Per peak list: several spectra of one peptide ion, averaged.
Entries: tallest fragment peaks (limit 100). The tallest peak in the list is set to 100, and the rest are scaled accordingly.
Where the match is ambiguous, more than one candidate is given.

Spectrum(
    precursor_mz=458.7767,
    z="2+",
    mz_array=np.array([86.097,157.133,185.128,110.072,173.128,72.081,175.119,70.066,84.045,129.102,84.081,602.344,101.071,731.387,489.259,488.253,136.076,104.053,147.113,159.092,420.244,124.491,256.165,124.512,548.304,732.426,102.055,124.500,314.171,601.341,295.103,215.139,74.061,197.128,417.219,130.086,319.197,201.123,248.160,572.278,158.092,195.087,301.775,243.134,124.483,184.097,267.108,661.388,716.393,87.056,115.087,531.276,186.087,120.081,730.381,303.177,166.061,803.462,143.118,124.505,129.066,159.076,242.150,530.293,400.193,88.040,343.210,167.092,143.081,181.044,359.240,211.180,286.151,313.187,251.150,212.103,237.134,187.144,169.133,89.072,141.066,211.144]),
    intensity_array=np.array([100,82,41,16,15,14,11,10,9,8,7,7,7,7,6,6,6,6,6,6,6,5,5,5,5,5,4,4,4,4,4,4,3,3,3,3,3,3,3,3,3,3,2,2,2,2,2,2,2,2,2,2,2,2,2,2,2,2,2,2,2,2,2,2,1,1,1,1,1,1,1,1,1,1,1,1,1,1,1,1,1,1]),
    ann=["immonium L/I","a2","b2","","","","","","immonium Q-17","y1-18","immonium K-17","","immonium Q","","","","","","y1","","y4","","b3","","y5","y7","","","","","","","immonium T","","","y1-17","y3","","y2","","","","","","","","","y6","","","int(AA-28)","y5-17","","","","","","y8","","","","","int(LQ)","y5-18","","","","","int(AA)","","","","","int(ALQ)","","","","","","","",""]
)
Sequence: LAALQTATK (prob. 99%)
Mods: none
Chemical formula: C40H73N11O13
Monoisotopic mass: 915.5389 Da
Share of listed intensity explained: 59%
Protein: Protein TraF (traF, P14497)
Species: Escherichia coli
Order not shown by the fragments: none

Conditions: This one is from Escherichia coli. Which fragmentation method? HCD.